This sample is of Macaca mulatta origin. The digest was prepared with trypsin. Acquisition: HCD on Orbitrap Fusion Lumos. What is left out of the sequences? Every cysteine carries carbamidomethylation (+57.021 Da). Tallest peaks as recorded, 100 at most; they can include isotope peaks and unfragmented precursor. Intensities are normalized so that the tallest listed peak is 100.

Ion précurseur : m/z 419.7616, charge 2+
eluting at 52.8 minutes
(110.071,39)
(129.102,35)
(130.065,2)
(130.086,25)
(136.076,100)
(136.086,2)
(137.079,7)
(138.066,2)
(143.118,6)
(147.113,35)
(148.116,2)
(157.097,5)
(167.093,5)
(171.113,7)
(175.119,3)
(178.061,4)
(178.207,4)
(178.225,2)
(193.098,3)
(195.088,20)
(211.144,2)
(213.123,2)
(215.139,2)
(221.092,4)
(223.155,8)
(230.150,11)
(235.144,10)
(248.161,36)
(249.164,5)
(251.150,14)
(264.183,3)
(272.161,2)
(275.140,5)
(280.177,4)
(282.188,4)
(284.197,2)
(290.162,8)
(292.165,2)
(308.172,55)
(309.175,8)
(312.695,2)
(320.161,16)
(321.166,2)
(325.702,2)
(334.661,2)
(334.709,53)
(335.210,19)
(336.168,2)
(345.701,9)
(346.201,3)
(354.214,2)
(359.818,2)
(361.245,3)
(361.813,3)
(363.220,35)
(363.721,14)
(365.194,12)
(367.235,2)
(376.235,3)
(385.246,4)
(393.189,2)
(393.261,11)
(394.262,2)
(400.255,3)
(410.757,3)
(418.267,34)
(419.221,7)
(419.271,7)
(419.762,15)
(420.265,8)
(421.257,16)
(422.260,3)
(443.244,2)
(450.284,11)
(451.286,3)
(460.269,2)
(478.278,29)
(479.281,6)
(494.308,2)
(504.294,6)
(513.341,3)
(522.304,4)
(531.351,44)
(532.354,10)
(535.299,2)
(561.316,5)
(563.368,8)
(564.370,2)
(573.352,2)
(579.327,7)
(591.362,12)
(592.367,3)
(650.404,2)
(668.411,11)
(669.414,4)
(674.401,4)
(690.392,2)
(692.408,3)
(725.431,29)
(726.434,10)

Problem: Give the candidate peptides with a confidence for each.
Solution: LGHLGITK, secure, 99%

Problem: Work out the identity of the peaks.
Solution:
  147.113 y1
  248.161 y2
  361.245 y3
  531.351 y5
  668.411 y6
  334.709 y6++
  725.431 y7
  363.220 y7++
  171.113 b2
  308.172 b3
  478.278 b5
  591.362 b6
  692.408 b7
  129.102 y1-H2O
  130.086 y1-NH3
  230.150 y2-H2O
  400.255 y4-H2O
  513.341 y5-H2O
  650.404 y6-H2O
  325.702 y6-H2O++
  354.214 y7-H2O++
  290.162 b3-H2O
  460.269 b5-H2O
  573.352 b6-H2O
  674.401 b7-H2O
  143.118 a2
  280.177 a3
  450.284 a5
  563.368 a6
  410.757 prec-H2O++
  419.762 prec++
  167.093 int(GH-CO)
  195.088 int(GH)
  215.139 int(IT)
  223.155 int(HL-CO)
  251.150 int(HL)
  272.161 int(GIT)
  284.197 int(LGI)
  365.194 int(GHLG)
  385.246 int(LGIT)
  421.257 int(HLGI)
  110.071 imm H
  148.116 y1 isotope
  249.164 y2 isotope
  309.175 b3 isotope
  335.210 y6++ isotope
  363.721 y7++ isotope
  420.265 prec++ isotope
  422.260 int(HLGI) isotope
  451.286 a5 isotope
  479.281 b5 isotope
  532.354 y5 isotope
  564.370 a6 isotope
  592.367 b6 isotope
  669.414 y6 isotope
  726.434 y7 isotope

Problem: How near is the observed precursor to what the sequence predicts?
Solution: The theoretical value, m/z 419.7609, yields a relative error of +1.7 ppm.

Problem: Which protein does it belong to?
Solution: Alpha-1-antitrypsin (SERPINA1, F6U0C8), residues 367 to 374; the same sequence is also encoded elsewhere (other genes: 1).